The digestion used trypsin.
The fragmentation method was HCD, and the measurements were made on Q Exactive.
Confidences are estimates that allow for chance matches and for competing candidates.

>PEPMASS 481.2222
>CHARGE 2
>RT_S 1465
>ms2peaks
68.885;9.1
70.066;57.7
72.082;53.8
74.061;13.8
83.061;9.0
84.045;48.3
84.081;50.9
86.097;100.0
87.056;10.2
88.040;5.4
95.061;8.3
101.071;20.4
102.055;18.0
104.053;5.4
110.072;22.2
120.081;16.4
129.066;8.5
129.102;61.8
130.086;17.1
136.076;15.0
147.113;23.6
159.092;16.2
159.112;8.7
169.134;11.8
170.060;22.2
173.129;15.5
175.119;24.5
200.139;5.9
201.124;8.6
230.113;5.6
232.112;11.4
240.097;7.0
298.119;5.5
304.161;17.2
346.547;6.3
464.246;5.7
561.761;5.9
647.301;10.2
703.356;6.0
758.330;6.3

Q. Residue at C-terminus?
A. Residue: arginine (R).

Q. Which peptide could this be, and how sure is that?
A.
- WQEVDER	0.98

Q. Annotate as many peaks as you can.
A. imm. V (72.082), imm. E-H2O (84.045), imm. D (88.040), imm. Q (101.071), imm. E (102.055), imm. W (159.092), y1 (175.119), b2-NH3 (298.119), y2 (304.161), y5 (647.301), y6-NH3 (758.330)

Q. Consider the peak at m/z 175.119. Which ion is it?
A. The peak at m/z 175.119 comes from y1, that is, the last residue (R), charge 1+.

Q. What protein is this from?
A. Capping protein-inhibiting regulator of actin dynamics (CRACD, Q6ZU35, Homo sapiens), residues 524 to 530; the same sequence is also encoded elsewhere (other genes: 1).

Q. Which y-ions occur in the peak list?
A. y1, y2 and y5.